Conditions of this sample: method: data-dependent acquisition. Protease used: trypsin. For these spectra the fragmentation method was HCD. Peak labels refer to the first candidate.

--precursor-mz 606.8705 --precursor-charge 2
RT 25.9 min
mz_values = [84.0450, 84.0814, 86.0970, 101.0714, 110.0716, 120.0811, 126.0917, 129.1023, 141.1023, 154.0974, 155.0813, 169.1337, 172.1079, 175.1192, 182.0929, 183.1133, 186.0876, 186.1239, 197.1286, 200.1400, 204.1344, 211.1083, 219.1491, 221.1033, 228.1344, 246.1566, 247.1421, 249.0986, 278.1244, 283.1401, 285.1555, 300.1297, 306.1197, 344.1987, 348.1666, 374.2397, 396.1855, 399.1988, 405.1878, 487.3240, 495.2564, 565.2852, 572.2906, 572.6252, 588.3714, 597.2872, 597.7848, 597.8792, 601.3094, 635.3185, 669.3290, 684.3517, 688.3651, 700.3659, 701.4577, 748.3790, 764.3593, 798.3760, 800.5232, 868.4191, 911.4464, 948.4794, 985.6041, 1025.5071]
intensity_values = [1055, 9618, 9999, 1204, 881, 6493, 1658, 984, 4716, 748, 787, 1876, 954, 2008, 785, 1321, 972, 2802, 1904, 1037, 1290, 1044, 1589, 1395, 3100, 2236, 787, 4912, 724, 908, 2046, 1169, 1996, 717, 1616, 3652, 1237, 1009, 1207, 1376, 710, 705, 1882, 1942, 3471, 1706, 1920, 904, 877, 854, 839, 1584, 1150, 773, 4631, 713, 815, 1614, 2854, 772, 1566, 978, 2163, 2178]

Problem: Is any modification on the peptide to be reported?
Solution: Yes. To be listed: acetylation on K9.

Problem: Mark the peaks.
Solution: y2 +GK at 204.1344 | y3 +K[Acetyl] at 374.2397 | y4 +I at 487.3240 | y5 +T at 588.3714 | y6 +I at 701.4577 | y7 +V at 800.5232 | y9 +GQ at 985.6041 | b2 +IN at 228.1344 | b3 +G at 285.1555 | y1-H2O at 129.1023 | y2-H2O at 186.1239 | b2-NH3 at 211.1083 | b4-NH3 at 396.1855 | b5-NH3 at 495.2564 | a2 at 200.1400 | internal-NGQ at 300.1297 | internal-NGQV at 399.1988 | Imm-Q-NH3 at 84.0450 | Imm-K-NH3 at 84.0814 | Imm-L/I at 86.0970 | Imm-Q at 101.0714 | Imm-K(ac)-NH3 at 126.0917

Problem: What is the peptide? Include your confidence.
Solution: INGQVITIK[Acetyl]GK
Conf.: fairly high
Other candidates: nothing close

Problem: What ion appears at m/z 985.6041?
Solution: Assignment for m/z 985.6041: y9, i.e. the last 9 residues (GQVITIKGK), charge 1+.

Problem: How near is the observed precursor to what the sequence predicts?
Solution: The deviation from the calculated m/z of 606.8692 is +2.2 ppm.

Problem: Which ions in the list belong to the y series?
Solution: y2, y3, y4, y5, y6, y7 and y9.

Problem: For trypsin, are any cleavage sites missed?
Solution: Missed sites: 0.